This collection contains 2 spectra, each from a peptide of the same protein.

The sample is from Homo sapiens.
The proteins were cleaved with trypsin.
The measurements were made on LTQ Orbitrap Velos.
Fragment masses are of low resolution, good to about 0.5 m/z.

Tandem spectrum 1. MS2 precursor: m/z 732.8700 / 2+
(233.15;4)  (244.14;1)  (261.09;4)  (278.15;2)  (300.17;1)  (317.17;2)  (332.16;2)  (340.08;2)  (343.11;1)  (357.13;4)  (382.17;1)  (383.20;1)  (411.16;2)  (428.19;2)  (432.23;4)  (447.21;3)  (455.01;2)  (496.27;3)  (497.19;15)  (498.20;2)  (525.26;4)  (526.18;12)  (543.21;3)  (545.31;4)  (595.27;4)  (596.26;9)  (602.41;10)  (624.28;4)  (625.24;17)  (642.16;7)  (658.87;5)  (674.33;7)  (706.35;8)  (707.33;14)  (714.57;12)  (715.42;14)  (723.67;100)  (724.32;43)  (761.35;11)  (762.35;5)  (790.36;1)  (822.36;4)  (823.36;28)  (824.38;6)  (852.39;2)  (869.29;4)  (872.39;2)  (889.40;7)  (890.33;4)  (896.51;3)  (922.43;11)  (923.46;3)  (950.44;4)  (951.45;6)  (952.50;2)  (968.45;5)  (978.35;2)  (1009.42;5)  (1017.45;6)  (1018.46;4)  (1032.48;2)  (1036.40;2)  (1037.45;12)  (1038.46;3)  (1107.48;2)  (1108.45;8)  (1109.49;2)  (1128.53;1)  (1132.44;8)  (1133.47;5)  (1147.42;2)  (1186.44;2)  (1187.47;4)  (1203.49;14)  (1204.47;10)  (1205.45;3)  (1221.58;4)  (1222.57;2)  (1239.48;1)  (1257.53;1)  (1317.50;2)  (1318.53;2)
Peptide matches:
1. QDLADVVQVC(+57.02)EGK(+4.03) (prob. 0.99)
Peak assignments: 340.08 = b3-NH3; 357.13 = b3; 411.16 = b4-NH3; 428.19 = b4; 497.19 = y4; 498.20 = y4 isotope; 525.26 = b5-H2O; 526.18 = b5-NH3; 543.21 = b5; 596.26 = y5; 602.41 = y11-H2O++; 624.28 = b6-H2O; 625.24 = b6-NH3; 642.16 = b6; 706.35 = y6-H2O; 707.33 = y6-NH3; 723.67 = p-H2O++; 724.32 = y6; 823.36 = y7; 824.38 = y7 isotope; 852.39 = b8-NH3; 869.29 = b8; 922.43 = y8; 923.46 = y8 isotope; 950.44 = b9-H2O; 951.45 = b9-NH3; 952.50 = b9-NH3 isotope; 968.45 = b9; 1037.45 = y9; 1038.46 = y9 isotope; 1108.45 = y10; 1109.49 = y10 isotope; 1128.53 = b10; 1203.49 = y11-H2O; 1204.47 = y11-H2O isotope; 1221.58 = y11; 1222.57 = y11 isotope; 1239.48 = b11-H2O; 1257.53 = b11

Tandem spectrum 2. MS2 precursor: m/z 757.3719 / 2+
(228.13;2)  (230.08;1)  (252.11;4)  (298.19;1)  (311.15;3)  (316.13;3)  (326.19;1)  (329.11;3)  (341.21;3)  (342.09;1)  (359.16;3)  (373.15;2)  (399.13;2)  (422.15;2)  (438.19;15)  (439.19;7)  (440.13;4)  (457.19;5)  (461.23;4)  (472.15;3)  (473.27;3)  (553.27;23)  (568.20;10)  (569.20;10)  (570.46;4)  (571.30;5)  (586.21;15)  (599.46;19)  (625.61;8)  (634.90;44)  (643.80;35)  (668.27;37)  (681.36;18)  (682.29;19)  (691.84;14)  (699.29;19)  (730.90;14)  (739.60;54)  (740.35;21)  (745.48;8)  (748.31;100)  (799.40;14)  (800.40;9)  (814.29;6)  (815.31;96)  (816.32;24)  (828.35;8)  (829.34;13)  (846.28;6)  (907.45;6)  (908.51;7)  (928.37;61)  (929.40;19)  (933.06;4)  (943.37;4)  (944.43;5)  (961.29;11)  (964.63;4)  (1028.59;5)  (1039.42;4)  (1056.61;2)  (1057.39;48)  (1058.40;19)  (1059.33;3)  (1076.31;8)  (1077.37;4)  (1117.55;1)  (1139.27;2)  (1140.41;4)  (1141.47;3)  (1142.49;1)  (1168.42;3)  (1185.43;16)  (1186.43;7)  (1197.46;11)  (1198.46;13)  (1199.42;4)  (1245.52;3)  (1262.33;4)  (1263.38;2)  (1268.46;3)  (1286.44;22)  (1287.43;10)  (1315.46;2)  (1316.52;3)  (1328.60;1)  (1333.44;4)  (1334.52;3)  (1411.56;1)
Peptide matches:
1. LNTQEIFDDWAR(+6.02) (prob. 0.99)
Peak assignments: 228.13 = b2; 252.11 = y2; 311.15 = b3-H2O; 329.11 = b3; 438.19 = y3; 457.19 = b4; 553.27 = y4; 568.20 = b5-H2O; 569.20 = b5-NH3; 586.21 = b5; 634.90 = y10-H2O++; 643.80 = y10++; 668.27 = y5; 681.36 = b6-H2O; 682.29 = b6-NH3; 691.84 = y11-H2O++; 699.29 = b6; 748.31 = p-H2O++; 815.31 = y6; 816.32 = y6 isotope; 828.35 = b7-H2O; 829.34 = b7-NH3; 846.28 = b7; 928.37 = y7; 929.40 = y7 isotope; 943.37 = b8-H2O; 944.43 = b8-NH3; 961.29 = b8; 1039.42 = y8-H2O; 1057.39 = y8; 1076.31 = b9; 1077.37 = b9 isotope; 1168.42 = y9-NH3; 1185.43 = y9; 1186.43 = y9 isotope; 1245.52 = b10-NH3; 1268.46 = y10-H2O; 1286.44 = y10; 1287.43 = y10 isotope; 1315.46 = b11-H2O; 1316.52 = b11-NH3; 1333.44 = b11; 1334.52 = b11 isotope

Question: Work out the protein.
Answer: Cytoplasmic dynein 1 heavy chain 1 (DYNC1H1, Q14204).